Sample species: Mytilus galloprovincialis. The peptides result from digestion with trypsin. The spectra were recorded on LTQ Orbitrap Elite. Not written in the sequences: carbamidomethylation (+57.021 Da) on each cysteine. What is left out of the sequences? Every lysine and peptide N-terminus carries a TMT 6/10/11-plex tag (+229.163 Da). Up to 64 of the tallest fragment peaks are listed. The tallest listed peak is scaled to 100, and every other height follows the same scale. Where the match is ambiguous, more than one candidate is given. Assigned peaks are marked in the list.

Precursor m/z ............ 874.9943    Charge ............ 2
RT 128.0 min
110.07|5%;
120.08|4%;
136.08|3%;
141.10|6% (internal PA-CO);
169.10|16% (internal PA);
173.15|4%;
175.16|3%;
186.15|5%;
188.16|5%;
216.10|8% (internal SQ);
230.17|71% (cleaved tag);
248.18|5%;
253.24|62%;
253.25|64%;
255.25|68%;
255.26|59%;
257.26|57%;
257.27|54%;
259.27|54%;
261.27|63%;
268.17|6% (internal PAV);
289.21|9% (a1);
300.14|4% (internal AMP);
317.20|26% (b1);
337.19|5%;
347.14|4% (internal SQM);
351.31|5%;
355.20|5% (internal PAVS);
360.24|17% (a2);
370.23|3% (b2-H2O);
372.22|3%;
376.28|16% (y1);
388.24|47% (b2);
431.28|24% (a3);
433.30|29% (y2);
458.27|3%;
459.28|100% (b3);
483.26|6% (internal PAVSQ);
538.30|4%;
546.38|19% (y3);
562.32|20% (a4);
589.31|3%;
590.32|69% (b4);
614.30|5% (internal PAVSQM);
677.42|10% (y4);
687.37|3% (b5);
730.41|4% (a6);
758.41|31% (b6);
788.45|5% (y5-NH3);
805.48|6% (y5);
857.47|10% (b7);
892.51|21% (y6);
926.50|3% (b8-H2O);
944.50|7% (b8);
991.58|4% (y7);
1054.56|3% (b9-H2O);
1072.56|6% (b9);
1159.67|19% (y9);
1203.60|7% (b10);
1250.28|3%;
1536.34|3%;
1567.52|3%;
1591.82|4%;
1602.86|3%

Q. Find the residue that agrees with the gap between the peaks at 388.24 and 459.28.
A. Peak-to-peak difference 71.04; matches alanine (A), residue mass 71.04.

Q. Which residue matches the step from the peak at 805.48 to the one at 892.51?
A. Subtraction gives 87.03, which matches the residue mass of serine (S) (87.03).

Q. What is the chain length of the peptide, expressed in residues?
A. The peptide is 13 residues long.

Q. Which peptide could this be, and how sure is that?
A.
* SAAMPAVSQMIGK (99%)

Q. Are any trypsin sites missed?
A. Missed sites: 0.